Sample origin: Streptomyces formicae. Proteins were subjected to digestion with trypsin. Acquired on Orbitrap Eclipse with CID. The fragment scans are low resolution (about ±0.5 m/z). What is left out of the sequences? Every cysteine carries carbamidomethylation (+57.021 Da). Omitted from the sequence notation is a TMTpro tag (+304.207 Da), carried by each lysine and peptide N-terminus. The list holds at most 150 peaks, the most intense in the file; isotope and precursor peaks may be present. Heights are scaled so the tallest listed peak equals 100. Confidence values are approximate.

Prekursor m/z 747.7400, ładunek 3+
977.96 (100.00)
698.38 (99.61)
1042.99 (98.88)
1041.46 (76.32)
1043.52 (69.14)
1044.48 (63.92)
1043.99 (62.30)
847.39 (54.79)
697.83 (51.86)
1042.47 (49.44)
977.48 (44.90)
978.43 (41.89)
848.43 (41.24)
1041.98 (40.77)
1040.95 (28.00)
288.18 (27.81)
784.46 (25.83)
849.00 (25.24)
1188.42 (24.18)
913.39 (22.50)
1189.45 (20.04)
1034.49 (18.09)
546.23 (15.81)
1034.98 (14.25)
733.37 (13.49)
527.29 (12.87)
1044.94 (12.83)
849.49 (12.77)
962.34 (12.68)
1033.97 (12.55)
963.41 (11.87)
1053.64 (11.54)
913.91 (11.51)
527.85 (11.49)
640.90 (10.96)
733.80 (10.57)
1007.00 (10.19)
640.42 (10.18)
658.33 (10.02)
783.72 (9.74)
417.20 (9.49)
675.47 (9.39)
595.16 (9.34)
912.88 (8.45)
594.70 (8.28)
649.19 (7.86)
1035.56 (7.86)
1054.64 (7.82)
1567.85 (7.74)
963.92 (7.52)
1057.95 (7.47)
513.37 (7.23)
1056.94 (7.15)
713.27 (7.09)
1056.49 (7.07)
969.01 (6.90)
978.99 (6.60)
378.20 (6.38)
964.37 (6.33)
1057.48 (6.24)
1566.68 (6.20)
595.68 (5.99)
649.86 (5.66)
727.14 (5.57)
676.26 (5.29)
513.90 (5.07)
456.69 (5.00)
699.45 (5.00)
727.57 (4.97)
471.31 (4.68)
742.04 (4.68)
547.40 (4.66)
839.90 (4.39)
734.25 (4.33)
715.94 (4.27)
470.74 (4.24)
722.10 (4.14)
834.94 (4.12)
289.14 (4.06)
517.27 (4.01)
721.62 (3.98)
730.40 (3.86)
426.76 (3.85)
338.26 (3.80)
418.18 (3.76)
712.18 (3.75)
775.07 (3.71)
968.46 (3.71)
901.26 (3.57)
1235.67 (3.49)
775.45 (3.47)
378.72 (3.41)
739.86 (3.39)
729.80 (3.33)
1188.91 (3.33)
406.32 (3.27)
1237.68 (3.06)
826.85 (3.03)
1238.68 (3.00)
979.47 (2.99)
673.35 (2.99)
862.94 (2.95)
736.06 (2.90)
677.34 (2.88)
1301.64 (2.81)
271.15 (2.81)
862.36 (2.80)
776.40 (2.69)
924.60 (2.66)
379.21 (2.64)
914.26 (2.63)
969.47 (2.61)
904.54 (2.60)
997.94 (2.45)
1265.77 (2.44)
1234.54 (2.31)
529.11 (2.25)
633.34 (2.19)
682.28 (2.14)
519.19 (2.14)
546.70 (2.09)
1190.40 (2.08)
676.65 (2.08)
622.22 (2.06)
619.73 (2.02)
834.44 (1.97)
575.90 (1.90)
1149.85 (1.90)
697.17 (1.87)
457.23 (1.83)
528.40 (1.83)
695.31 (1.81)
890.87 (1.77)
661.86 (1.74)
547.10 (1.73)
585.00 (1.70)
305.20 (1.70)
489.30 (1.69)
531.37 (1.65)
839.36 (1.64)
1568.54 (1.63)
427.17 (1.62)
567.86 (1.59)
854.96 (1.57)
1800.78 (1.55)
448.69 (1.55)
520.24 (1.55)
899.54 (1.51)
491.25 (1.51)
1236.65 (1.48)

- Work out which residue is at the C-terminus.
  R (arginine).

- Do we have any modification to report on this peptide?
  None to report.

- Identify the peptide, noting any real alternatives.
  TLRPPAIPEDATEEEIR
Match confidence: 99%
Alternative assignments: -

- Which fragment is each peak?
  271.15: y_2-NH3, 288.18: y_2, 378.20: a_1, 406.32: b_1, 417.20: y_3, 418.18: y_3 isotope, 519.19: b_2, 527.29: b_7^2, 546.23: y_4 or y_9^2, 595.16: y_10^2, 640.42: b_9^2, 658.33: b_3-NH3 or y_5-NH3, 675.47: b_3 or y_5, 698.38: b_10^2, 733.37: b_11^2, 783.72: y_14^2 or b_12^2, 847.39: y_7, 913.39: b_14^2, 962.34: y_8, 977.96: b_15^2, 1034.49: b_16^2, 1053.64: b_7, 1054.64: b_7 isotope, 1188.42: y_10, 1301.64: y_11

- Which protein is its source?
  DUF2277 domain-containing protein (KY5_2421c, A0A291Q6V1), residues 7 to 23.

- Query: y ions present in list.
  y2, y3, y7, y8, y10 and y11.